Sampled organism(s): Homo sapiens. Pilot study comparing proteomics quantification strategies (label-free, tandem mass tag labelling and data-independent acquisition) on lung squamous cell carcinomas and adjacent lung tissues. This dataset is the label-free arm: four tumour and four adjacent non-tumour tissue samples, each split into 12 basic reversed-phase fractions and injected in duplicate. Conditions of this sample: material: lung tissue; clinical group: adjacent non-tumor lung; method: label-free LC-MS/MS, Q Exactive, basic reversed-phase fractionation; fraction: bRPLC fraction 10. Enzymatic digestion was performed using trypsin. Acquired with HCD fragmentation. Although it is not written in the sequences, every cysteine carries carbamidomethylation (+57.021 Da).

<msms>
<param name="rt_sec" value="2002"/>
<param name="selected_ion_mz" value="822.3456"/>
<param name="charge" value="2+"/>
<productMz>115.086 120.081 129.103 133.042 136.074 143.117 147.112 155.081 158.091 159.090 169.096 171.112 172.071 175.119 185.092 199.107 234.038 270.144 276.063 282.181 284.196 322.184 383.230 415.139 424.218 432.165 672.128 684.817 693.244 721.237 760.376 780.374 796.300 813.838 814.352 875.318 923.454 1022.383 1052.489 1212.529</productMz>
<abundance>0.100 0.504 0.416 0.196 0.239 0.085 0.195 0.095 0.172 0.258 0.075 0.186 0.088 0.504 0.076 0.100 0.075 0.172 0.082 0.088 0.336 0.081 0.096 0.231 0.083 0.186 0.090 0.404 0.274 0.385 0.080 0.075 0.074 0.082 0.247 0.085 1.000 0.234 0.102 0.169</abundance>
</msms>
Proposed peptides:
1) CDRCEPGFWNFR (confidence 0.99)
Molecular formula: C71H98N22O20S2; Error: -0.2 ppm; Explained intensity: 63%; Protein match: Agrin (AGRN, O00468); Protein's organism: Homo sapiens; Neutral mass: 1642.677 Da; Residues whose order the peaks leave open: C1-D2, P6-G7, W9-N10
Interpreted peaks: 923.454 = y7 | 175.119 = y1 | 120.081 = immonium F | 684.817 = y10^2+ | 721.237 = b5 | 693.244 = a5 | 159.090 = immonium W | 1022.383 = b8 | 415.139 = b3-17 | 133.042 = a1 | 432.165 = b3 | 158.091 = y1-17 | 1212.529 = y9 | 1052.489 = y8 | 155.081 = int PG | 875.318 = b7 | 276.063 = b2 | 813.838 = precursor-17^2+ | 322.184 = y2